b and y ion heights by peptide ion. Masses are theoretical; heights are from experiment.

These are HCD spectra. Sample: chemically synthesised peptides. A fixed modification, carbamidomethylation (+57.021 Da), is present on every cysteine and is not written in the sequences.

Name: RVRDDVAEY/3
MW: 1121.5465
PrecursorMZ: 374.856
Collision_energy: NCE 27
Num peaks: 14
182.0812 46 y1
206.6426 1 b3++
256.1768 1 b2
264.1561 12 b4++
311.1237 1 y2
321.6695 80 b5++
371.2037 37 b6++
406.7223 83 b7++
412.2779 1 b3
471.2436 100 b8++
527.3049 1 b4
642.3318 1 b5
741.4002 1 b6
812.4373 1 b7

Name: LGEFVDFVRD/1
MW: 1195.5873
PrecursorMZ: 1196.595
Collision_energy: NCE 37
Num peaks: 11
171.1128 35 b2
290.1459 16 y2
300.1554 85 b3
389.2143 10 y3
447.2238 28 b4
536.2827 100 y4
651.3097 9 y5
661.3192 12 b6
808.3876 4 b7
897.4465 16 y7
1063.5571 7 b9

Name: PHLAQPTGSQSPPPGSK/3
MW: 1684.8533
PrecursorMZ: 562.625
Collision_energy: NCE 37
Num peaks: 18
147.1128 22 y1
234.1448 8 y2
235.1190 43 b2
243.1396 5 y5++
291.6659 13 y6++
348.2030 9 b3
388.2191 22 y4
419.2401 14 b4
442.7273 98 y9++
485.2718 58 y5
547.2987 32 b5
570.2882 9 y12++
582.3246 60 y6
669.3566 31 y7
797.4152 9 y8
802.4206 6 b8
884.4472 100 y9
941.4687 7 y10